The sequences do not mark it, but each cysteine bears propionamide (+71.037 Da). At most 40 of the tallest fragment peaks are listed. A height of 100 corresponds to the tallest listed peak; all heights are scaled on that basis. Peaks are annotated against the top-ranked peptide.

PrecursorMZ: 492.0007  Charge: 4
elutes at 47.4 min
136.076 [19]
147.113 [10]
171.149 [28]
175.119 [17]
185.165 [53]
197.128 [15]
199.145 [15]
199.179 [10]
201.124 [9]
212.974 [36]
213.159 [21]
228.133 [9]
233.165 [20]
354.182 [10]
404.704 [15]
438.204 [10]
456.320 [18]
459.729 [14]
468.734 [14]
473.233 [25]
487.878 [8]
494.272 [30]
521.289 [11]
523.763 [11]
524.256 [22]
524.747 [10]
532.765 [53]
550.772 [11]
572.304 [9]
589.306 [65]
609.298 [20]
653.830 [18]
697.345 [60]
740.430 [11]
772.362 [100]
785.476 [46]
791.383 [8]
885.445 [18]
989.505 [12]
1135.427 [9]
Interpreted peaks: 175.119 -> y_1 | 521.289 -> y_3 | 354.182 -> y_5++ | 404.704 -> y_6++ | 468.734 -> y_7++ | 532.765 -> y_8++ | 589.306 -> y_9++ | 653.830 -> y_10++ | 697.345 -> y_11++ | 473.233 -> b_5 | 572.304 -> b_6 | 791.383 -> y_6-NH3 | 459.729 -> y_7-H2O++ | 523.763 -> y_8-H2O++ | 524.256 -> y_8-NH3++
ID: QLSSGVSEIQQTADRW(+3.99)R (good)
Mods: oxidation to kynurenine on W16; Chemical formula: C81H133N27O30; Calculated monoisotopic mass: 1963.9712 Da; Mass error: +1.3 ppm; Intensity explained: 39%; Backbone bonds with an ion: 10 of 16; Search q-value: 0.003; Source protein: Heat shock protein beta-1 (HSPB1, Q3T149); Residues: 76-92; Species: Bos taurus

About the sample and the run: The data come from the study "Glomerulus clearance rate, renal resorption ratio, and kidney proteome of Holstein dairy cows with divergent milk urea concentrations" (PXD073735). The sample derives from Bos taurus. Conditions of this sample: strain: German Holstein; material: kidney cortex and medulla; medium: total mixed ration, 15% crude protein. Cleavage enzyme: trypsin. Acquisition was done on Q Exactive HF.